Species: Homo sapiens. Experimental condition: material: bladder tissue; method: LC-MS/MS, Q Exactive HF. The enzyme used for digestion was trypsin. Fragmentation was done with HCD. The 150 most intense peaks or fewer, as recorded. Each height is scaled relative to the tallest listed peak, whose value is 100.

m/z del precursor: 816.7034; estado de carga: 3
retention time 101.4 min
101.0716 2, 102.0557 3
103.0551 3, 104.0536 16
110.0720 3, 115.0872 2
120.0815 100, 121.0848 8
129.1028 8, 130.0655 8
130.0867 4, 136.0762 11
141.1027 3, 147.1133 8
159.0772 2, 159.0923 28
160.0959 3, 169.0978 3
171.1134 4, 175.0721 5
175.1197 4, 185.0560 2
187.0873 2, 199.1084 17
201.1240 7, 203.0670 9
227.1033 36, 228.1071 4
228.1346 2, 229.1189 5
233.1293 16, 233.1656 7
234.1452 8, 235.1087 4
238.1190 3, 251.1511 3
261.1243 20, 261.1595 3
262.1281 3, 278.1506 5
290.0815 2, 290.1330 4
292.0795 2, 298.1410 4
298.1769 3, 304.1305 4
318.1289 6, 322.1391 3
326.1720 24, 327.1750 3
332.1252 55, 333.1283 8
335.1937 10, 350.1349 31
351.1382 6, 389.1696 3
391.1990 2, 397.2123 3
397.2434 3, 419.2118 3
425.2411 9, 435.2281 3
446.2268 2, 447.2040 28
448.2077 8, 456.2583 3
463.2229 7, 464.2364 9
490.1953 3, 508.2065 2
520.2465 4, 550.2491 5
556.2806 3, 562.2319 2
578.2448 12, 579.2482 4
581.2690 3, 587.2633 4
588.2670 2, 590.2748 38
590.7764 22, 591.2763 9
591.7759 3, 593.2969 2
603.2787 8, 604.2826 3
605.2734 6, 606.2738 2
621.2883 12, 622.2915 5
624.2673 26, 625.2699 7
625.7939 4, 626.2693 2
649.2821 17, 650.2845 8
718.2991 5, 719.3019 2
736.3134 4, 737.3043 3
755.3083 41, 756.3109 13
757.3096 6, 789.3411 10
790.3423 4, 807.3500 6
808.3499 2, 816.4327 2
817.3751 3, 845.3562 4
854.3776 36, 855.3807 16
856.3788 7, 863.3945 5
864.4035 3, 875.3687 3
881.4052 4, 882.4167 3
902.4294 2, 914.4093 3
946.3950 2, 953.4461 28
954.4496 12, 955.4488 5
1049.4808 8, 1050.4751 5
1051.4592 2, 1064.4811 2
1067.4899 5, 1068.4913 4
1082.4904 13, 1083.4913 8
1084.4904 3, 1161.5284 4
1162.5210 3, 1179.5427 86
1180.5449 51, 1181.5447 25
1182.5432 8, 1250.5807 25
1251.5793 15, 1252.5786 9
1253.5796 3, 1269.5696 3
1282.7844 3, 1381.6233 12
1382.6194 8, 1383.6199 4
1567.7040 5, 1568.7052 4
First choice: DSFIGTPYWMAPEVVMC(+57.02)ETSK
Conf.: near certain
Elemental formula: C109H162N24O34S3
Precursor error: +1.5 ppm
Share of listed intensity explained: 87%
Bonds covered: 18 of 20
Protein: STE20-like serine/threonine-protein kinase (SLK, Q9H2G2)
Residues: 188-208
Protein's organism: Homo sapiens
Order taken from the database: D1-S2, P7-Y8
Labelled peaks:
102.0557 → Imm-E
104.0536 → Imm-M
120.0815 → Imm-F
121.0848 → Imm-F M+1
129.1028 → y1-H2O
130.0867 → y1-NH3
136.0762 → Imm-Y
141.1027 → int. AP-CO
147.1133 → y1
159.0772 → int. GT
169.0978 → int. AP
171.1134 → int. IG
175.0721 → a2
185.0560 → b2-H2O
199.1084 → int. TP
201.1240 → int. EV-CO
203.0670 → b2
227.1033 → int. PE
228.1071 → int. PE M+1
229.1189 → int. EV
233.1293 → int. PY-CO
233.1656 → int. FI-CO
234.1452 → y2
235.1087 → int. SF
261.1243 → int. PY
261.1595 → int. FI
262.1281 → int. PY M+1
290.0815 → int. C(+57.02)E
290.1330 → int. WM-CO
292.0795 → int. MC(+57.02)
298.1410 → int. APE
318.1289 → int. WM
322.1391 → a3
326.1720 → int. PEV
327.1750 → int. PEV M+1
332.1252 → b3-H2O
333.1283 → b3-H2O M+1
335.1937 → y3
350.1349 → b3
351.1382 → b3 M+1
397.2123 → int. APEV
425.2411 → int. PEVV
435.2281 → a4
446.2268 → y4-H2O
447.2040 → int. PYW
448.2077 → int. PYW M+1
463.2229 → b4
464.2364 → y4
520.2465 → b5
556.2806 → int. PEVVM
578.2448 → int. PYWM
579.2482 → int. PYWM M+1
581.2690 → y10-H2O(2+)
590.2748 → y10(2+)
590.7764 → y10(2+) M+1
591.2763 → y10(2+) M+2
591.7759 → y10(2+) M+3
593.2969 → a6
603.2787 → b6-H2O
604.2826 → b6-H2O M+1
621.2883 → b6
622.2915 → b6 M+1
624.2673 → y5
625.2699 → y5 M+1
625.7939 → y11(2+)
626.2693 → y5 M+2
649.2821 → int. PYWMA
650.2845 → int. PYWMA M+1
737.3043 → y6-H2O
755.3083 → y6
756.3109 → y6 M+1
757.3096 → y6 M+2
854.3776 → y7
855.3807 → y7 M+1
856.3788 → y7 M+2
863.3945 → b8-H2O
864.4035 → b8-H2O M+1
881.4052 → b8
914.4093 → y15(2+)
953.4461 → y8
954.4496 → y8 M+1
955.4488 → y8 M+2
1049.4808 → b9-H2O
1050.4751 → b9-H2O M+1
1064.4811 → y9-H2O
1067.4899 → b9
1068.4913 → b9 M+1
1082.4904 → y9
1083.4913 → y9 M+1
1084.4904 → y9 M+2
1161.5284 → y10-H2O
1179.5427 → y10
1180.5449 → y10 M+1
1181.5447 → y10 M+2
1182.5432 → y10 M+3
1250.5807 → y11
1251.5793 → y11 M+1
1252.5786 → y11 M+2
1253.5796 → y11 M+3
1269.5696 → b11
1381.6233 → y12
1382.6194 → y12 M+1
1383.6199 → y12 M+2
1567.7040 → y13
1568.7052 → y13 M+1